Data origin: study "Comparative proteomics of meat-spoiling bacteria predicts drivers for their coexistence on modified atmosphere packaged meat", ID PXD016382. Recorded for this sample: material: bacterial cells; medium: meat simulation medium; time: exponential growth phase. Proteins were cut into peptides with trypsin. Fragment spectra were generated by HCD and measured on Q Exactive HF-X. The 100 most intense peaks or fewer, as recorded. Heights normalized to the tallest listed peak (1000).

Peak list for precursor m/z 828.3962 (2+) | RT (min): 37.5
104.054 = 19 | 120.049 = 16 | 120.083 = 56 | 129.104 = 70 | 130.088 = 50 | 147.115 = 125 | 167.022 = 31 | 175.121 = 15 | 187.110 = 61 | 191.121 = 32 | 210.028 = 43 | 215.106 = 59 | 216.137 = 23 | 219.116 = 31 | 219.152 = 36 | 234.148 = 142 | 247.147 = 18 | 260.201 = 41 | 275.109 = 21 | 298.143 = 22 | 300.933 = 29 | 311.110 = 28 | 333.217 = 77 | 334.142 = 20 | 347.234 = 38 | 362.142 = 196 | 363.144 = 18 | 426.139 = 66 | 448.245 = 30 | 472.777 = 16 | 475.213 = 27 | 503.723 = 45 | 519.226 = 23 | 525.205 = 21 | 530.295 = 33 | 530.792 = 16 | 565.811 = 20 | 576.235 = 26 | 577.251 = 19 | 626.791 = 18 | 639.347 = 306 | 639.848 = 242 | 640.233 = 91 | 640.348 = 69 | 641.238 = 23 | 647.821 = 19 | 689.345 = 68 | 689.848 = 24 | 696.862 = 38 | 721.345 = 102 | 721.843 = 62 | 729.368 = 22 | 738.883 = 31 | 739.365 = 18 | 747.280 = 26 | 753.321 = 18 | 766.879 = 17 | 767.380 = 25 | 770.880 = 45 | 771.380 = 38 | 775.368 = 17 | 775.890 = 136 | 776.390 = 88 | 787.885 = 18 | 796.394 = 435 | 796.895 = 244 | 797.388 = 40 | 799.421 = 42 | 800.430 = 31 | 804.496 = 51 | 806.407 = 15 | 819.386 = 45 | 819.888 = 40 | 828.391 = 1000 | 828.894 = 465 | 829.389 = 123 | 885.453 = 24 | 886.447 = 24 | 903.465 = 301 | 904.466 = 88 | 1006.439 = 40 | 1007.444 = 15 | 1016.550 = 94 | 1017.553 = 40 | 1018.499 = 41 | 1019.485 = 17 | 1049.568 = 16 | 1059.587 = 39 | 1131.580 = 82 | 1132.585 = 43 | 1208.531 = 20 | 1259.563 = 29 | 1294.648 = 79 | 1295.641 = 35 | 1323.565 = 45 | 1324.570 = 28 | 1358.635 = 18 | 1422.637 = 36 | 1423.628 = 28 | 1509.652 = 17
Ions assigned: 147.12 y1, 234.15 y2, 333.22 y3, 448.25 y4, 806.41 y7, 903.47 y8, 1016.55 y9, 1131.58 y10, 1294.65 y11, 647.82 y11++, 721.35 y12++, 770.88 y13++, 215.11 b2, 362.14 b3, 525.21 b4, 640.23 b5, 753.32 b6, 1208.53 b10, 1323.57 b11, 1422.64 b12, 1509.65 b13, 129.10 y1-H2O, 130.09 y1-NH3, 216.14 y2-H2O, 885.45 y8-H2O, 886.45 y8-NH3, 689.35 y12-CH4SO++, 738.88 y13-CH4SO++, 298.14 b3-CH4SO, 576.24 b5-CH4SO, 1259.56 b11-CH4SO, 1358.64 b12-CH4SO, 187.11 a2, 334.14 a3, 796.39 precursor-CH4SO++, 819.39 precursor-H2O++, 828.39 precursor++, 311.11 int. M[Oxidation]Y, 426.14 int. M[Oxidation]YD, 104.05 M immonium, 363.14 b3 13C, 641.24 b5 13C, 689.85 y12-CH4SO++ 13C, 721.84 y12++ 13C, 771.38 y13++ 13C, 796.90 precursor-CH4SO++ 13C, 819.89 precursor-H2O++ 13C, 828.89 precursor++ 13C, 829.39 precursor++ 13C2, 904.47 y8 13C, 1017.55 y9 13C, 1132.59 y10 13C, 1295.64 y11 13C, 1324.57 b11 13C, 1423.63 b12 13C
Peptide call: DVM[Oxidation]YDIPSRDDVSK
Match confidence: 0.99
Close rivals: none close
PTMs: oxidation on M3
Formula: C69H110N18O27S
Theoretical neutral mass: 1654.7509 Da
Precursor mass error: +16.3 ppm
Matched intensity: 72%
Backbone bonds with an ion: 11 of 13
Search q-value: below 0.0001
Neutral mass: 1654.778 Da